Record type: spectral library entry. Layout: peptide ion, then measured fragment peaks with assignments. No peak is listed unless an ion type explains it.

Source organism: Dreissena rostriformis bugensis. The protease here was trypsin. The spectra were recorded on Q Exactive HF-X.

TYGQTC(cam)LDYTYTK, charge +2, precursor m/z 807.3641
	237.1233/100 a2
	265.1185/21 b2
	1349.6034/20 y11
	1164.5182/19 y9
	790.3602/18 y6
	1063.4753/18 y8
	136.0756/17 imm(Y)
	248.1604/14 y2
	675.3397/14 y5
	512.2697/14 y4
	411.2227/10 y3
	129.1022/10 y1-18
	903.4451/9 y7
	147.1124/9 y1
	101.0712/9 imm(Q)
	186.0877/8 int(GQ)
	389.1470/6 int(C(cam)LD)
	322.1395/6 b3
	133.0429/6 imm(C(cam))
	490.1947/4 int(TC(cam)LD)
	262.0846/4 int(TC(cam))
	230.1497/4 y2-18
	130.0867/4 y1-17
	287.1341/3 int(GQT)
	269.1246/3 int(GQT-18)
	349.1477/3 int(YGQ)
Reliability: confident